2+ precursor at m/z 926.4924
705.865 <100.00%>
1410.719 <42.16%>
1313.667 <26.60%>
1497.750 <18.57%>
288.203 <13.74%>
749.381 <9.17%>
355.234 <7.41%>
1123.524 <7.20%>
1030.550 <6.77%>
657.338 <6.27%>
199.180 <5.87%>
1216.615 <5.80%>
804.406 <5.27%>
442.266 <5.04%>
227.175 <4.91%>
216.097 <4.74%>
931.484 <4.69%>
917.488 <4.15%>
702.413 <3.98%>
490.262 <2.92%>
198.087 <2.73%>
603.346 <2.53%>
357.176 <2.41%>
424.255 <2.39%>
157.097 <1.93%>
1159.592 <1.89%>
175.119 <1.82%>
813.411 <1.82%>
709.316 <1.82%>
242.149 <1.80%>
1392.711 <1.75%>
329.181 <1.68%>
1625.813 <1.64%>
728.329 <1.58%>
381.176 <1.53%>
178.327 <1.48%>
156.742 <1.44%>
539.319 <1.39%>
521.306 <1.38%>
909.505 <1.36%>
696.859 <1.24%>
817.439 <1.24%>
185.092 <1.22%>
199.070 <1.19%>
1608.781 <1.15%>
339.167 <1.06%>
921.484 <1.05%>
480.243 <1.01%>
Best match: LLQSPPGEVNDVLSDLR (near certain, 99%)
Modifications: none | Molecular formula: C80H134N22O28 | Monoisotopic mass: 1850.9738 Da | Precursor error: -1.9 ppm | Cleavages seen: 14 of 16 | Neutral mass: 1850.970 Da | Peptide ends: one end was not made by the enzyme
Peak annotations:
705.865	y13++
1410.719	y13
1313.667	y12
1497.750	y14
288.203	y2
749.381	y14++
355.234	b3
1030.550	y9
657.338	y12++
199.180	a2
1216.615	y11
804.406	y15-H2O++
442.266	b4
227.175	b2
216.097	int. QS
931.484	y8
917.488	prec-H2O++
702.413	y6
490.262	y4
198.087	int. QS-H2O
603.346	y5
424.255	b4-H2O
157.097	int. SP-CO
1159.592	y10
175.119	y1
813.411	y15++
242.149	int. LQ
1392.711	y13-H2O
329.181	int. LQS
1625.813	y15
381.176	int. PPGE
539.319	b5
521.306	b5-H2O
696.859	y13-H2O++
817.439	y7
185.092	int. SP
1608.781	y15-NH3
339.167	int. SPPG
480.243	int. PPGEV

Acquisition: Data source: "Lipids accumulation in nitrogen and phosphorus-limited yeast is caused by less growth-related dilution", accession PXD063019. The study covers Yarrowia lipolytica and Rhodotorula toruloides. Conditions of this sample: strain: IFO0880; material: cells; method: label-free data-dependent acquisition, Orbitrap Fusion Lumos. The proteins were cleaved with trypsin. Dissociation method: HCD.